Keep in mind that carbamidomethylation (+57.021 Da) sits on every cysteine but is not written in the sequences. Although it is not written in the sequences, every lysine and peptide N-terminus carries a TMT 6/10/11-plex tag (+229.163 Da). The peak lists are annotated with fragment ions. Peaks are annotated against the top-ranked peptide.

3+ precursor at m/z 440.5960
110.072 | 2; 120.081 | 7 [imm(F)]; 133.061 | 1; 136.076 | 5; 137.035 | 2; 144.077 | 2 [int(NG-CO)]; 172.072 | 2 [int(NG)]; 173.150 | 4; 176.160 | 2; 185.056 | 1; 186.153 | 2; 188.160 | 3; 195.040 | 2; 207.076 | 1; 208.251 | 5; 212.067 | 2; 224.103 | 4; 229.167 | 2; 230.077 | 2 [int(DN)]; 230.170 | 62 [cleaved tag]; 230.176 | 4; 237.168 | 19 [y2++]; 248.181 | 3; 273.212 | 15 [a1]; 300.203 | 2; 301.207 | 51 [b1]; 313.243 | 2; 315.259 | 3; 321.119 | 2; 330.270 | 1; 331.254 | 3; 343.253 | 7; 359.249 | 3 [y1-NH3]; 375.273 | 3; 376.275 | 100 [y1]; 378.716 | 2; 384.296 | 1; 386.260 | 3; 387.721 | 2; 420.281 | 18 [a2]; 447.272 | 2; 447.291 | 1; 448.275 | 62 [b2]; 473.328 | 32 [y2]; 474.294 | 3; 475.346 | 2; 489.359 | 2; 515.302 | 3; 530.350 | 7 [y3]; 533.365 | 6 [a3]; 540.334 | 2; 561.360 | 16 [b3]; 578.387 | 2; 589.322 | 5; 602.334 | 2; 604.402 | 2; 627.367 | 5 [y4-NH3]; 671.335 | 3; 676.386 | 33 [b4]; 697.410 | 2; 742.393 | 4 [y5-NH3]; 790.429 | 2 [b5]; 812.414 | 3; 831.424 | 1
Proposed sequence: AFLDNGPK
Match probability: 99%
Close rivals: none
Error: +0.8 ppm | Share of listed intensity explained: 80% | Backbone bonds with an ion: 7 of 7 | Protein: Eukaryotic translation initiation factor 4 gamma 2 (EIF4G2, P78344) | Protein positions: 314-321 | Precursor neutral mass: 1318.766 Da

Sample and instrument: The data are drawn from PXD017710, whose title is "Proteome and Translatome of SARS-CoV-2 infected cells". The sample derives from Homo sapiens. Proteins were subjected to digestion with trypsin. Setup: Q Exactive HF, HCD.